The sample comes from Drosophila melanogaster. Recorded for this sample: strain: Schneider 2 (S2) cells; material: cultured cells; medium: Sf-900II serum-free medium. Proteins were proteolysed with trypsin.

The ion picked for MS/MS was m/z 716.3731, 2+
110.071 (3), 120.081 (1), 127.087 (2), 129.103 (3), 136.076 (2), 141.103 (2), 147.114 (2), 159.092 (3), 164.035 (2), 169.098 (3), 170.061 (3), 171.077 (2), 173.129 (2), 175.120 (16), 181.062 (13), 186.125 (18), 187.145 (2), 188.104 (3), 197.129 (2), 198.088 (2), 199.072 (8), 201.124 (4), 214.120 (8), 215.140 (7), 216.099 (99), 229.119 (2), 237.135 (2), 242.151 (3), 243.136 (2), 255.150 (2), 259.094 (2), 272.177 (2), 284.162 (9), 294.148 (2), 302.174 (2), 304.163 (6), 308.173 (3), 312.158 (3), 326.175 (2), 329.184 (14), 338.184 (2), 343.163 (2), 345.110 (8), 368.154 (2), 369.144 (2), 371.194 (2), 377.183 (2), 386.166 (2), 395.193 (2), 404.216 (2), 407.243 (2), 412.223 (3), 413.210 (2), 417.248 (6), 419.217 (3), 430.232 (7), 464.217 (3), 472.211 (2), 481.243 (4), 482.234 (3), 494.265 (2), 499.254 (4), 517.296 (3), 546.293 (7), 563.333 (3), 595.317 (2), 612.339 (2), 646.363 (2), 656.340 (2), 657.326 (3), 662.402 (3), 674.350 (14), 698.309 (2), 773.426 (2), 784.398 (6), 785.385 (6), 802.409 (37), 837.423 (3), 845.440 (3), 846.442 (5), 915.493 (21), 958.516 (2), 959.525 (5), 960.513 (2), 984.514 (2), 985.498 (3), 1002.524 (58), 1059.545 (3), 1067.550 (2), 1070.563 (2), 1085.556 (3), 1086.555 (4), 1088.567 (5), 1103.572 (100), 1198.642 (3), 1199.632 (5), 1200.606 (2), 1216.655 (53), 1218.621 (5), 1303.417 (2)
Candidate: SQITSIQQEIER (confidence 99%)
PTMs: none; Error: -3.4 ppm; Matched intensity: 75%; Bond coverage: 10 of 11; Protein match: NHP2-like protein 1 homolog (hoip, Q9U3Z7); Taxon: Drosophila melanogaster; Measured neutral mass: 1430.732 Da; Residues the ladder does not order: S1-Q2
Peak labels: 173.129 -> internal SI-CO; 175.120 -> y1; 187.145 -> internal IT-CO; 188.104 -> a2; 197.129 -> internal IT-H2O; 198.088 -> b2-H2O; 199.072 -> b2-NH3; 201.124 -> internal SI; 215.140 -> internal IT; 216.099 -> b2; 242.151 -> internal QI; 243.136 -> internal EI; 284.162 -> internal ITS-H2O; 302.174 -> internal ITS; 304.163 -> y2; 312.158 -> b3-NH3; 329.184 -> b3; 371.194 -> internal QEI; 386.166 -> internal QQE; 412.223 -> b4-H2O; 417.248 -> y3; 430.232 -> b4; 499.254 -> b5-H2O; 546.293 -> y4; 612.339 -> b6-H2O; 656.340 -> y5-H2O; 657.326 -> y5-NH3; 674.350 -> y5; 784.398 -> y6-H2O; 785.385 -> y6-NH3; 802.409 -> y6; 915.493 -> y7; 984.514 -> y8-H2O; 985.498 -> y8-NH3; 1002.524 -> y8; 1085.556 -> y9-H2O; 1086.555 -> y9-NH3; 1103.572 -> y9; 1198.642 -> y10-H2O; 1199.632 -> y10-NH3; 1216.655 -> y10